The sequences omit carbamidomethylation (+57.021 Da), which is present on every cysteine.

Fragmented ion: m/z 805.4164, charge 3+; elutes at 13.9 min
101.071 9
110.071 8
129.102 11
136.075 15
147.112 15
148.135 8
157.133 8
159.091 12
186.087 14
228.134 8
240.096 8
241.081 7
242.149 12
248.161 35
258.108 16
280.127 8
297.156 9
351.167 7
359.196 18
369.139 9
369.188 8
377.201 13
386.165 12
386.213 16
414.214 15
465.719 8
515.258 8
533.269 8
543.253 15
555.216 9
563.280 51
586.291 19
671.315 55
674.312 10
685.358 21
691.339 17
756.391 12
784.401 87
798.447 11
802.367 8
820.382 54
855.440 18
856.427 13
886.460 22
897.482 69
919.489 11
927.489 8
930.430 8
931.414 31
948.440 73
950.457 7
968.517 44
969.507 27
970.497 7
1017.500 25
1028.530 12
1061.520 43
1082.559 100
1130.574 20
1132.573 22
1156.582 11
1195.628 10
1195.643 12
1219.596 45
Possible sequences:
#1 LYHEQLLANLSAIQEQWETK	0.99
PTMs: none
Molecular formula: C109H168N28O34
Mass error: -0.2 ppm
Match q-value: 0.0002
Neutral mass: 2413.227 Da
Ions assigned: 101.071 is Q immonium; 110.071 is H immonium; 129.102 is y1-H2O+; 136.075 is Y immonium; 147.112 is y1+; 159.091 is W immonium; 186.087 is internal AN; 228.134 is internal NL; 240.096 is internal EQ-H2O; 242.149 is internal QL; 248.161 is y2+; 258.108 is internal EQ; 359.196 is y3-H2O+; 377.201 is y3+; 386.165 is internal QEQ; 386.213 is a3+; 414.214 is b3+; 465.719 is y7-H2O++; 515.258 is a4+; 533.269 is b9-NH3++; 543.253 is b4+; 563.280 is y4+; 671.315 is b5+; 674.312 is y5-NH3+; 691.339 is y5+; 784.401 is b6+; 802.367 is y6-H2O+; 820.382 is y6+; 897.482 is b7+; 927.489 is y16-H2O++; 930.430 is y7-H2O+; 931.414 is y7-NH3+; 948.440 is y7+; 968.517 is b8+; 1061.520 is y8+; 1082.559 is b9+; 1132.573 is y9+; 1195.643 is b10+; 1219.596 is y10+

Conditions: Digestion: trypsin. The spectra were recorded on Orbitrap Fusion Lumos.